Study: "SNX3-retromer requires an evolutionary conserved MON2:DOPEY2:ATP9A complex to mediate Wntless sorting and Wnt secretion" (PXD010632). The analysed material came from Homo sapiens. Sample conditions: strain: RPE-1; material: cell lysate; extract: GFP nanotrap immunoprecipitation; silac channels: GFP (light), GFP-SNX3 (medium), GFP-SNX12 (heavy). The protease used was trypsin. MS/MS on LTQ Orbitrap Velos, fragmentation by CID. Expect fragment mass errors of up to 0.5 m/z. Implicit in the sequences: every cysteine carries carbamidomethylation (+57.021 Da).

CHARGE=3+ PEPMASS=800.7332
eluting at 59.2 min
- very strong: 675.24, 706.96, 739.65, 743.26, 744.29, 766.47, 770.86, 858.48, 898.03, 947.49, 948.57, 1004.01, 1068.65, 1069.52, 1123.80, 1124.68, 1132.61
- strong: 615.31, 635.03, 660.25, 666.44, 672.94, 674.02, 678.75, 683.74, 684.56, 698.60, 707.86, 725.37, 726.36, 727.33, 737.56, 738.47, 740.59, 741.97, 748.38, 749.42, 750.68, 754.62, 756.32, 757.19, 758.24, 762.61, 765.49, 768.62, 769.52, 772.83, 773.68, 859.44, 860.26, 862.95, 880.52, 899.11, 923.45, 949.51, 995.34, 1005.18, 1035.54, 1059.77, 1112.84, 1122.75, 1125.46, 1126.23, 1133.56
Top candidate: K[Label:13C(6)15N(2)]QELVAELDQDEK[Label:13C(6)15N(2)]DQQNTSR[Label:13C(6)15N(4)]
Posterior probability: 99%
Competing matches: none in contention
Modifications: a heavy SILAC label on K1, a heavy SILAC label on K13 and a heavy SILAC label on R20
Calculated mass: 2399.1775 Da
Precursor mass error: +0.1 ppm
Bond coverage: 9 of 19
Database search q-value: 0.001
Protein match: Mitogen-activated protein kinase kinase kinase 7 (MAP3K7, O43318)
Taxon: Homo sapiens
Neutral mass: 2399.178 Da
Order not fixed by the main ion series: A6-D9, Q10-K13, Q16-R20
Ion assignments: y5 = 615.31 | y11 2+ = 683.74 | y6-H2O = 725.37 | y6 = 743.26 | y6 isotope = 744.29 | y7 = 858.48 | y7 isotope = 859.44 | y15 2+ = 898.03 | y16 2+ = 947.49 | y17 2+ = 1004.01 | y18 2+ = 1068.65 | y19 2+ = 1132.61